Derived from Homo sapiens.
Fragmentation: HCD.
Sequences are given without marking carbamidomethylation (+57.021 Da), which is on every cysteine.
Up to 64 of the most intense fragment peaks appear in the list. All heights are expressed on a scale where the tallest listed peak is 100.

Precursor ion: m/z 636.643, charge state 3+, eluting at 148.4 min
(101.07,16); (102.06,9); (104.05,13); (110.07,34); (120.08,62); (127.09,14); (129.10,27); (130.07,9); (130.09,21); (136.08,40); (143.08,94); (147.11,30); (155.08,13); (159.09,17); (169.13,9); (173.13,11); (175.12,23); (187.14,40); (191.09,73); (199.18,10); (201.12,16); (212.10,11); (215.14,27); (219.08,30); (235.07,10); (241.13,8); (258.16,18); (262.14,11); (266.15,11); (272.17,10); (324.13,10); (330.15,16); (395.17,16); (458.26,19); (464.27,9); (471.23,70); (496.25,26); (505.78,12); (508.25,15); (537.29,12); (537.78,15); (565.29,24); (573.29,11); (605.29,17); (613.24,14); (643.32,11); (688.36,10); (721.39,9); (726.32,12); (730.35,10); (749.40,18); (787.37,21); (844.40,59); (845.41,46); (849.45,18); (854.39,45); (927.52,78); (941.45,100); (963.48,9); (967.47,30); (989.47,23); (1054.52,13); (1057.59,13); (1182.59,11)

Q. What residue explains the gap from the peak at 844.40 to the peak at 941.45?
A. gap=97.05; residue=proline (P); residue mass=97.05

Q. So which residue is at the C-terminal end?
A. R = arginine.

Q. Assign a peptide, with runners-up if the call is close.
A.
1. SMAGEHIQLPGGSFGYTR [0.99]

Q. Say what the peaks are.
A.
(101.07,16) Q immonium; (102.06,9) E immonium; (104.05,13) M immonium; (110.07,34) H immonium; (120.08,62) F immonium; (127.09,14) internal-PG-CO; (129.10,27) n/a; (130.07,9) n/a; (130.09,21) n/a; (136.08,40) Y immonium; (143.08,94) n/a; (147.11,30) n/a; (155.08,13) internal-PG; (159.09,17) n/a; (169.13,9) n/a; (173.13,11) n/a; (175.12,23) y1; (187.14,40) n/a; (191.09,73) a2; (199.18,10) n/a; (201.12,16) n/a; (212.10,11) internal-PGG; (215.14,27) n/a; (219.08,30) b2; (235.07,10) n/a; (241.13,8) n/a; (258.16,18) n/a; (262.14,11) n/a; (266.15,11) n/a; (272.17,10) n/a; (324.13,10) internal-GEH; (330.15,16) n/a; (395.17,16) internal-AGEH; (458.26,19) n/a; (464.27,9) n/a; (471.23,70) y9++; (496.25,26) y4; (505.78,12) n/a; (508.25,15) internal-EHIQ; (537.29,12) n/a; (537.78,15) n/a; (565.29,24) n/a; (573.29,11) n/a; (605.29,17) n/a; (613.24,14) b6; (643.32,11) y5; (688.36,10) n/a; (721.39,9) n/a; (726.32,12) b7; (730.35,10) y6; (749.40,18) n/a; (787.37,21) y7; (844.40,59) y8; (845.41,46) n/a; (849.45,18) n/a; (854.39,45) b8; (927.52,78) n/a; (941.45,100) y9; (963.48,9) n/a; (967.47,30) b9; (989.47,23) n/a; (1054.52,13) n/a; (1057.59,13) n/a; (1182.59,11) y11

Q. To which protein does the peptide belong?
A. 4-trimethylaminobutyraldehyde dehydrogenase (ALDH9A1, P49189), residues 126 to 143.

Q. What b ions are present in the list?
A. b2, b6, b7, b8 and b9.

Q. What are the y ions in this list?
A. y1, y4, y5, y6, y7, y8, y9 and y11.